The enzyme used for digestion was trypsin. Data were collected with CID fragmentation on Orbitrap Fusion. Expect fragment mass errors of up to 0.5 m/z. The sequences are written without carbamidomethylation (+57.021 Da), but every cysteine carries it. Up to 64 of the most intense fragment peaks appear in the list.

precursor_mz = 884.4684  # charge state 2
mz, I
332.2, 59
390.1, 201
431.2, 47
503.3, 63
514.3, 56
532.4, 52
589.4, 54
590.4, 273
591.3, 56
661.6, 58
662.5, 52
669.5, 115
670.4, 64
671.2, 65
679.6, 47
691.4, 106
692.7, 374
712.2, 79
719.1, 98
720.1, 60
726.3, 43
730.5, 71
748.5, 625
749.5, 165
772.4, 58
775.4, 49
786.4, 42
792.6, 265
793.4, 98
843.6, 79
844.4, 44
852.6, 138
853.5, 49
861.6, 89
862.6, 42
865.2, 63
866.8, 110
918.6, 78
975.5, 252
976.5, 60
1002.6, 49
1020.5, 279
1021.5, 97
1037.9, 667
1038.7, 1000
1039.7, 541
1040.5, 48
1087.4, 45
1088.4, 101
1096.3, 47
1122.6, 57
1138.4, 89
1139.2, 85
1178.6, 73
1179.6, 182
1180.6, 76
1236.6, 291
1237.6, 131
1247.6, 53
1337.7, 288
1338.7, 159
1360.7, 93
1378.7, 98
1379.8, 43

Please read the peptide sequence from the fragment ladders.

The precursor, m/z 884.4684 with charge state 2+, has neutral mass 1766.922 Da.

The y series goes from the C-terminus, and its starting value is water plus a proton (19.018):
y(n) 390.1: +371.1 = an unassigned stretch
y(n) 503.3: +113.2 = L/I
y(n) 590.4: +87.1 = S
y(n) 691.4: +101.0 = T
y(n) 748.5: +57.1 = G
y(n) 861.6: +113.1 = L/I
y(n) 918.6: +57.0 = G
y(n) 975.5: +56.9 = G
y(n) 1122.6: +147.1 = a gap consistent with F, or M(+15.99)
y(n) 1179.6: +57.0 = G
y(n) 1236.6: +57.0 = G
y(n) 1337.7: +101.1 = T
Subtracting the last y ion from MH+: 430.2 = an unassigned stretch

Stepping through the b ions from the N-terminus, beginning from a proton (1.007):
b(n) 332.2: +331.2 = an unassigned stretch
b(n) 431.2: +99.0 = V
b(n) 532.4: +101.2 = T
b(n) 589.4: +57.0 = G
b(n) 793.4: +204.0 = a gap that could be F + G, or G + M(+15.99)
b(n) 1020.5: +227.1 = a gap that could be A + R, or K/Q + V, or L/I + N
b(n) 1178.6: +158.1 = a gap that could be A + S, or G + T
b(n) 1378.7: +200.1 = a gap that could be A + E, or L/I + S, or T + V
MH+ minus water minus the last b ion: 371.2 = an unassigned stretch

So far the sequence reads (331.2 Da)VTGG(147.1 Da)GGLGTSL(371.1 Da), with masses in place of the unread parts. Any L could be I.

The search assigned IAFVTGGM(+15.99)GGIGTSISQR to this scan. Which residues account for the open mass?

Gap 331.2 -> IAF (331.190)
Gap 147.1 -> M(+15.99) (147.035)
Gap 371.1 -> SQR (371.192)
Total: 1766.899 Da calculated, 1766.922 Da from the precursor.

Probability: 0.99
Peak labels: b3 at 332.2, y3 at 390.1, b4 at 431.2, y4 at 503.3, b5-H2O at 514.3, b5 at 532.4, b6 at 589.4, y5 at 590.4, y5 13C at 591.3, y14^2 at 669.5, y6 at 691.4, y15^2 at 719.1, y7-H2O at 730.5, y7 at 748.5, y7 13C at 749.5, b8-H2O at 775.4, y16^2 at 792.6, b8 at 793.4, y8 at 861.6, y8 13C at 862.6, y9 at 918.6, y10 at 975.5, y10 13C at 976.5, b11-H2O at 1002.6, b11 at 1020.5, b11 13C at 1021.5, y11 at 1122.6, b13 at 1178.6, y12 at 1179.6, y12 13C at 1180.6, y13 at 1236.6, y13 13C at 1237.6, b14-H2O at 1247.6, y14 at 1337.7, y14 13C at 1338.7, b15-H2O at 1360.7, b15 at 1378.7, b15 13C at 1379.8